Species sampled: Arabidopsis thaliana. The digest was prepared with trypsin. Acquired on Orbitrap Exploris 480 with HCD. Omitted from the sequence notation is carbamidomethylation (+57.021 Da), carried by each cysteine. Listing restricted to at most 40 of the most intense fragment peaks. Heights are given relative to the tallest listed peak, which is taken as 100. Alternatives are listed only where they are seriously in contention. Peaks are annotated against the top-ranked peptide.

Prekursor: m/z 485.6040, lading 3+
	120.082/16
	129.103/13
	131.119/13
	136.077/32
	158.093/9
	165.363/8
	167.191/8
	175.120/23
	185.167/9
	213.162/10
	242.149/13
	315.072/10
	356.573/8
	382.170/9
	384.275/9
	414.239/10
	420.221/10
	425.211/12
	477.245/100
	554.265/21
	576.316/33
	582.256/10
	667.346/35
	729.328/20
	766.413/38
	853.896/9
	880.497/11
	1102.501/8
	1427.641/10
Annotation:
175.120	y1
420.221	y4
477.245	y5
576.316	y6
425.211	b4
554.265	b5
667.346	b6
766.413	b7
158.093	y1-NH3
185.167	int IV-CO
213.162	int IV
Possible sequences:
* STVHEIVLVGGSTR: 0.99
Molecular formula: C62H107N19O21; Calculated monoisotopic mass: 1453.7889 Da; Precursor mass error: +0.9 ppm; Intensity explained: 58%; Cleavages seen: 8 of 13; Protein: Heat shock 70 kDa protein 2 (HSP70-2, P22954); Residues: 335-348; Organism: Arabidopsis thaliana